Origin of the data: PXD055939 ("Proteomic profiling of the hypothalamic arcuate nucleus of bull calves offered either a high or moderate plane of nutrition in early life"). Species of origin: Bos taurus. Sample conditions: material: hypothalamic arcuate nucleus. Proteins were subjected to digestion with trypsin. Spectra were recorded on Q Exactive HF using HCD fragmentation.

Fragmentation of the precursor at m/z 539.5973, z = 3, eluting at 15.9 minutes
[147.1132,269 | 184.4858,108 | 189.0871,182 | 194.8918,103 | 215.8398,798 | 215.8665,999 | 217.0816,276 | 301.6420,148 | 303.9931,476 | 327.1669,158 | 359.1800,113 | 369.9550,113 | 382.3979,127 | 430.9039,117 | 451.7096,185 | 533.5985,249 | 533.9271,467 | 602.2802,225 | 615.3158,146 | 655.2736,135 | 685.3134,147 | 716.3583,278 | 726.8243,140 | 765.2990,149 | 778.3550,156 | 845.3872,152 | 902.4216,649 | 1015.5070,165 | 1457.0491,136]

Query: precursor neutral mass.
By the relation M = (m/z − 1.00728) × 3, M is 1615.770 Da.

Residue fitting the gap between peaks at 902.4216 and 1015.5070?
Gap 113.0854: leucine or isoleucine (L/I), residue mass 113.0841.

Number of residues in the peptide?
14 residues long.

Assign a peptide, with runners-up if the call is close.
- KSEEQIGETHETTK [very high, 99%]

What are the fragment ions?
mz,ion
147.11,y1
615.32,y5
716.36,y6
845.39,y7
902.42,y8
451.71,y8(2+)
1015.51,y9
602.28,b5
301.64,b5(2+)
685.31,b12(2+)
327.17,b3-H2O
726.82,b13-H2O(2+)
533.60,precursor-H2O(3+)
533.93,precursor-NH3(3+)
189.09,int(SE-CO)
217.08,int(SE)

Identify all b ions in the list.
b5 and b12.

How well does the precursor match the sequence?
With a calculated m/z of 539.5969, the error comes to +0.7 ppm.

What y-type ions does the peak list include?
y1, y5, y6, y7, y8 and y9.